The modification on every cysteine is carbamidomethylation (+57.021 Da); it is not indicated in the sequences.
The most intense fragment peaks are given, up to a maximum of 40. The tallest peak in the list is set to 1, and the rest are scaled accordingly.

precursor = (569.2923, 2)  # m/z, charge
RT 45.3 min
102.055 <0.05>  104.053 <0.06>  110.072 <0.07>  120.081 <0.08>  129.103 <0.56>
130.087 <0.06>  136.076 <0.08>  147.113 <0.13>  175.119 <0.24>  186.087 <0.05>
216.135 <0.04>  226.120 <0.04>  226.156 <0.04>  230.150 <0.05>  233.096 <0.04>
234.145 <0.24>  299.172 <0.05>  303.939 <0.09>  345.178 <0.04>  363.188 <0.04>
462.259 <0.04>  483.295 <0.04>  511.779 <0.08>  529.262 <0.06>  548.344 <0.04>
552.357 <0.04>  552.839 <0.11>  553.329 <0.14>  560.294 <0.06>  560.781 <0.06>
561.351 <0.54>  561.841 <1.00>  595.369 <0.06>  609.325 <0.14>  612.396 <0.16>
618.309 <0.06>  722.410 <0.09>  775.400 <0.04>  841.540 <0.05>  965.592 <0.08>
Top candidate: DGDKIFVESK (99%)
Modified residues: none; Calculated mass: 1136.5714 Da; Share of listed intensity explained: 37%; Bond coverage: 7 of 9; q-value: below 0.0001; Observed mass: 1136.570 Da; Order not fixed by the main ion series: G2-K4
Marked peaks: [(147.11, "y_1+"), (234.15, "y_2+"), (363.19, "y_3+"), (462.26, "y_4+"), (609.33, "y_5+"), (722.41, "y_6+"), (511.78, "y_9++"), (529.26, "b_5+"), (775.40, "b_7+"), (129.10, "y_1-H2O+"), (130.09, "y_1-NH3+"), (216.14, "y_2-H2O+"), (345.18, "y_3-H2O+"), (560.29, "p-H2O++"), (560.78, "p-NH3++"), (102.06, "E immonium"), (120.08, "F immonium")]

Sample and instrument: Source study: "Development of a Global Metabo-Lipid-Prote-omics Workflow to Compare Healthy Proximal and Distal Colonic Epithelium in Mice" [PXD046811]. Sample source (organism): Mus musculus. Conditions of this sample: genotype: wild type; health: healthy. Cleaved with trypsin. MS instrument: Q Exactive HF-X | fragmentation: HCD.